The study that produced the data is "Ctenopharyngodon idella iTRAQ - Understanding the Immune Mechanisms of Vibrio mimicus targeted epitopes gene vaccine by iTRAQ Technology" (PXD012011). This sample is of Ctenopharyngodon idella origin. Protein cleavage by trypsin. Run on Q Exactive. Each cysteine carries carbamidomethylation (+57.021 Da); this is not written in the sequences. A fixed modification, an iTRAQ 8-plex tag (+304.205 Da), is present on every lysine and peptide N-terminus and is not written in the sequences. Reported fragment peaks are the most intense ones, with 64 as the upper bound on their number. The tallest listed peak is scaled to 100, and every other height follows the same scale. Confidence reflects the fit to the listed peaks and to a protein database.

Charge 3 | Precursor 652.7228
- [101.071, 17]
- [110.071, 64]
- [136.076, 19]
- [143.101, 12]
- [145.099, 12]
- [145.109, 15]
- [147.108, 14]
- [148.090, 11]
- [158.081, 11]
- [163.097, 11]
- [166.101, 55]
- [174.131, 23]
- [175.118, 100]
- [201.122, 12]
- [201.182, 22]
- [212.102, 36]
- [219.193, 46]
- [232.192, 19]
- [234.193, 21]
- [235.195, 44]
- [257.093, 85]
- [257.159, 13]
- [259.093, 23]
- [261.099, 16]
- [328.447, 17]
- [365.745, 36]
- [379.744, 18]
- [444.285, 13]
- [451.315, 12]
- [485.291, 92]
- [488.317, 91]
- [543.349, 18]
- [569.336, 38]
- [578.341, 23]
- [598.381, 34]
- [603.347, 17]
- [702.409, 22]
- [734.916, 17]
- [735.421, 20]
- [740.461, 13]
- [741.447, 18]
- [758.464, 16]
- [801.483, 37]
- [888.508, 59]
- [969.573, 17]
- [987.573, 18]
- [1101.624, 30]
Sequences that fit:
1) RVPTPNVSVVDLTVR, probability 99%
Modifications: only the fixed ones | Formula: C79[13C]7H150N25[15N]O25 | Theoretical neutral mass: 1955.1471 Da | Explained intensity: 52% | Bonds covered: 9 of 14 | From protein: glyceraldehyde-3-phosphate dehydrogenase (phosphorylating) (GAPDH, K9J9Z6) | Protein positions: 201-215 | Species: Ctenopharyngodon idella | Cleavage: one end was not made by the enzyme | Order not shown by the fragments: R1-T4, L12-V14
Peak assignments:
| m/z | ion |
|---|---|
| 175.12 | y1+ |
| 201.12 | internal TV |
| 212.10 | internal PN |
| 257.16 | y2-NH3+ |
| 379.74 | b4++ |
| 485.29 | b6++ |
| 488.32 | y4+ |
| 543.35 | b2-NH3+ |
| 569.34 | b8-H2O++ |
| 578.34 | b8++ |
| 603.35 | y5+ |
| 702.41 | y6+ |
| 734.92 | b11++ |
| 735.42 | b11++ isotope |
| 740.46 | b4-H2O+ |
| 741.45 | b4-NH3+ |
| 801.48 | y7+ |
| 888.51 | y8+ |
| 969.57 | b6+ |
| 987.57 | y9+ |
| 1101.62 | y10+ |